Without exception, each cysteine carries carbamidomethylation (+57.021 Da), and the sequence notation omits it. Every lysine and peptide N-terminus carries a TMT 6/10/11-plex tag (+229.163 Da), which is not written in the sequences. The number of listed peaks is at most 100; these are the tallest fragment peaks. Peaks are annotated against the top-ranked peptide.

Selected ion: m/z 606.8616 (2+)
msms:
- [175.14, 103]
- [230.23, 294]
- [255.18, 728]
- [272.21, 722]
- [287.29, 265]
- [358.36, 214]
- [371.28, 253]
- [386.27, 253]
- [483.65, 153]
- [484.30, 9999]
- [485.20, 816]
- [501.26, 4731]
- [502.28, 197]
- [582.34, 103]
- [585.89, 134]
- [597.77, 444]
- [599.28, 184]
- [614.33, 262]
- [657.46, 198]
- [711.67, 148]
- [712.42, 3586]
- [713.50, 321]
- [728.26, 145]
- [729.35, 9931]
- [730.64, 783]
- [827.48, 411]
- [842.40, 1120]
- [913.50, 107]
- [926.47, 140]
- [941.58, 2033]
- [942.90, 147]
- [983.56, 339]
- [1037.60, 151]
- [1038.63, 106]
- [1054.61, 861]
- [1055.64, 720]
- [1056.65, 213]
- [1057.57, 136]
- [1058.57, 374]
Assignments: 175.14 = y1 +R, 272.21 = y2 +P, 371.28 = y3 +V, 484.30 = y4 +I, 712.42 = y6 +LD, 827.48 = y7 +D, 287.29 = b1 +G, 386.27 = b2 +V, 501.26 = b3 +D, 614.33 = b4 +L, 729.35 = b5 +D, 842.40 = b6 +I, 941.58 = b7 +V, 255.18 = y2-NH3, 358.36 = a2, 597.77 = parent-H2O(2+), 485.20 = y4 iso1, 502.28 = b3 iso1, 713.50 = y6 iso1
Best candidate: GVDLDIVPR (confident, 99%)
Error: +0.8 ppm; Cleavages seen: 8 of 8; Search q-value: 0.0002; Protein's organism: Paratrimastix pyriformis; Precursor neutral mass: 1211.709 Da; Order taken from the database: none

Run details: The sample material stems from Paratrimastix pyriformis. Experimental condition: material: cells; tmt channels: differential centrifugation subcellular fractions (LOPIT). Proteins were subjected to digestion with trypsin. Fragmentation: CID; instrument: Orbitrap Fusion. MS2 resolution: low (0.5 m/z tolerance).